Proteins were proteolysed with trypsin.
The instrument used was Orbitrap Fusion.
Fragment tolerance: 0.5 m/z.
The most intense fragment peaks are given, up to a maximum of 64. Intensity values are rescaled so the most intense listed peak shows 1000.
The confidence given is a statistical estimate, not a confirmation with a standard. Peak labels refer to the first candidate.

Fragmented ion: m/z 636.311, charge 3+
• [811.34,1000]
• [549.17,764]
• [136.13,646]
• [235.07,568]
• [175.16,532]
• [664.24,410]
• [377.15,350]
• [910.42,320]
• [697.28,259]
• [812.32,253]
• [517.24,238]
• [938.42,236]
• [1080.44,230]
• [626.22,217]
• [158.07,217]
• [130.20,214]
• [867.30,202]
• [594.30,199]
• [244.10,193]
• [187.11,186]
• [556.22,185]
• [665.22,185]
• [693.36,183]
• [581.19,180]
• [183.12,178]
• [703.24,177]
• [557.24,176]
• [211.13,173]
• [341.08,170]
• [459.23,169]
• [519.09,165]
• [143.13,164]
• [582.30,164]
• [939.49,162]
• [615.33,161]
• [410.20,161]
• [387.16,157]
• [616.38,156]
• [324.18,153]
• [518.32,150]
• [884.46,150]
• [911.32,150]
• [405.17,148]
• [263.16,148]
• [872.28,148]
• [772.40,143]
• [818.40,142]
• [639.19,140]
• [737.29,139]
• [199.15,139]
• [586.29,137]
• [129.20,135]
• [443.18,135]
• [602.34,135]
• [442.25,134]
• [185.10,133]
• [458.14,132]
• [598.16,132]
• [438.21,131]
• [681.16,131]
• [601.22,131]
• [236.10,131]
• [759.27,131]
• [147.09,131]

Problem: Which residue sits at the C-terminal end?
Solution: R = arginine.

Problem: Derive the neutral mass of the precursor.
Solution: The calculation (m/z − 1.00728) × 3 returns 1905.911 Da.

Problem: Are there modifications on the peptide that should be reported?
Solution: None to report.

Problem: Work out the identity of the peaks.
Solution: 175.16 [y(1)], 377.15 [y(3)], 549.17 [y(5)], 664.24 [y(6)], 811.34 [y(7)], 910.42 [y(8)], 1080.44 [y(10)], 143.13 [b(2)], 443.18 [b(5)], 884.46 [b(10)], 158.07 [y(1)-NH3], 626.22 [b(7)-NH3], 697.28 [b(8)-NH3], 405.17 [b(9)-H2O++], 615.33 [a(7)], 665.22 [y(6) isotope], 812.32 [y(7) isotope], 911.32 [y(8) isotope]

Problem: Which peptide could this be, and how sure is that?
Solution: AANEGSLAIGLVFDGDSDR (99%)

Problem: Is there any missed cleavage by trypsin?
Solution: Zero missed sites.

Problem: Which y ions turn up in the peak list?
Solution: y1, y3, y5, y6, y7, y8 and y10.

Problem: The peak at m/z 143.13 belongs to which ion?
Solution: The signal at m/z 143.13 corresponds to b(2), namely the first 2 residues (AA), charge 1+.